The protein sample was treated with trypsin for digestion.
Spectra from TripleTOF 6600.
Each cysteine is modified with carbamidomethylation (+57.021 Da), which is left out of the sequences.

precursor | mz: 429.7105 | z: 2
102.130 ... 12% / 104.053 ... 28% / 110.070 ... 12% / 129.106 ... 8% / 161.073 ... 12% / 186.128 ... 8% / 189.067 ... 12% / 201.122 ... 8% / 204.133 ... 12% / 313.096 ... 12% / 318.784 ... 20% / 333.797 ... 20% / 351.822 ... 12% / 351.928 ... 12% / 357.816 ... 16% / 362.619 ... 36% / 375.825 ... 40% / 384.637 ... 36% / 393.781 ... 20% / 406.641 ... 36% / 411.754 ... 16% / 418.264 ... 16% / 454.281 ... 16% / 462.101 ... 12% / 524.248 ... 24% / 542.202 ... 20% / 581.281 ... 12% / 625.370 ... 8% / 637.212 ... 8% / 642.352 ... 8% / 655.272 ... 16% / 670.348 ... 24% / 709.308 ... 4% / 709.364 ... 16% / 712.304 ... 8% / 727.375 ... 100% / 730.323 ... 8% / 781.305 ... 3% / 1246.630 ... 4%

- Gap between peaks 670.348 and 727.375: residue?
  The peaks are 57.027 apart, matching glycine (G) with residue mass 57.021.

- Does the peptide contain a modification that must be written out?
  Negative.

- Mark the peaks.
  204.13: y2 +GK
454.28: y4 +HL
670.35: y6 +SE
727.38: y7 +G
189.07: b2 +MG
542.20: b5 +SEH
712.30: b7 +LG
709.36: y7-H2O
161.07: a2
104.05: M immonium
110.07: H immonium

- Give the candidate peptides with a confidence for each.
  MGSEHLGK (99%)